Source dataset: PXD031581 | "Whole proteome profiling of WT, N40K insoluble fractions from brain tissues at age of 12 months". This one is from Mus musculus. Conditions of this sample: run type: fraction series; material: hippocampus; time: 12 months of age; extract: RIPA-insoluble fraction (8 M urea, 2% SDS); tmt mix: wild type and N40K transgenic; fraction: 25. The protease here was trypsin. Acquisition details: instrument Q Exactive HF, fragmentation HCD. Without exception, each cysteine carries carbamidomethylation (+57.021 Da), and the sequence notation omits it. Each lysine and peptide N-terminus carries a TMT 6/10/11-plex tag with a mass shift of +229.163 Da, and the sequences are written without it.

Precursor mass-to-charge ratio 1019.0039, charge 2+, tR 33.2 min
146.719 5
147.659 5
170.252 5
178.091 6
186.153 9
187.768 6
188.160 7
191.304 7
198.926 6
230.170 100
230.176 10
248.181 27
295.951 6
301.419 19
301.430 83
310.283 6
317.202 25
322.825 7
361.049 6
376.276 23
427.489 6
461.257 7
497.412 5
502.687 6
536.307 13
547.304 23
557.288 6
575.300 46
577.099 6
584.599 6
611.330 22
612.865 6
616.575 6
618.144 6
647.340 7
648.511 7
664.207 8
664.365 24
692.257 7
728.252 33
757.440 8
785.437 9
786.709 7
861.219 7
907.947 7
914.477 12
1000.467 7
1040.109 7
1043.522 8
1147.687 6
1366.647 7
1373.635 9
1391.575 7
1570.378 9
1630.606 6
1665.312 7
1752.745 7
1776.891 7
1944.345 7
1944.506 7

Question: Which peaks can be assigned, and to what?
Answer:
376.28  y1
536.31  y2
664.37  y3
317.20  b1
461.26  b3
575.30  b4
785.44  b6
914.48  b7
1043.52  b8
1373.64  b11
647.34  y3-NH3
557.29  b4-H2O
547.30  a4
757.44  a6
230.17  intact tag

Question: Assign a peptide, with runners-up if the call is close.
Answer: SSGNPLEESQDQCK (0.99)

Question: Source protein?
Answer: Matrilin-2 (Matn2, O08746), residues 904 to 917.

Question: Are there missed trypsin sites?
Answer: No.